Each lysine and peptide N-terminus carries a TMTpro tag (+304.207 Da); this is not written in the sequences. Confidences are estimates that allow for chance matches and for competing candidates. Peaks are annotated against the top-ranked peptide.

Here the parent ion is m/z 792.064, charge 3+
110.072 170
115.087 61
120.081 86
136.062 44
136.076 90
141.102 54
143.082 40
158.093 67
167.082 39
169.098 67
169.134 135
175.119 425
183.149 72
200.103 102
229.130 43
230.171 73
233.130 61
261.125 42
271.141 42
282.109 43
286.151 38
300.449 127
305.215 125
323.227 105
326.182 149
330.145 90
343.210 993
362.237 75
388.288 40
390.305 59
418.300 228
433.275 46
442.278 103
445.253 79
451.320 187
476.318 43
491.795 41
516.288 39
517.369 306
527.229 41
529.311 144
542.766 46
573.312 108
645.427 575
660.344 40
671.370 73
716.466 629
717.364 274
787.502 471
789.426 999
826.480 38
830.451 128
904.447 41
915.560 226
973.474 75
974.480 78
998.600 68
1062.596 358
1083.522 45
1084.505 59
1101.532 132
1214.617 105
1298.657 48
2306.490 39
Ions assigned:
175.119  y(1) +R
343.210  y(3) +PA
442.278  y(4) +V
529.311  y(5) +S
789.426  y(7) +PY
904.447  y(8) +D
418.300  b(1) +L
517.369  b(2) +V
645.427  b(3) +Q
716.466  b(4) +A
787.502  b(5) +A
915.560  b(6) +Q
1062.596  b(7) +M(ox)
158.093  y(1)-NH3
229.130  y(2)-NH3
326.182  y(3)-NH3
973.474  y(9)-H3PO4
527.229  y(9)-H2O++
1101.532  y(10)-H3PO4
1214.617  y(11)-H3PO4
998.600  b(7)-CH4SO
390.305  a(1)
115.087  int. AA-CO
141.102  int. PA-CO
143.082  int. AA
169.098  int. PA
200.103  int. QA
261.125  int. M(ox)L
271.141  int. QAA
136.076  imm Y
305.215  cleaved tag
974.480  y(9)-H3PO4 M+1
Peptide: LVQAAQM(ox)LQS(ph)DPYSVPAR
Confidence: confident, 99%
Formula: C94[13C]7H166N25[15N]2O34PS
Monoisotopic mass: 2373.1724 Da
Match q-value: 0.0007
Precursor neutral mass: 2373.170 Da

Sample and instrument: Sample species: Homo sapiens. Sample conditions: material: left ventricular myocardium. Proteins were proteolysed with trypsin. The instrument in this experiment was Q Exactive HF-X. Note that fragments of known charge are reported as if singly charged.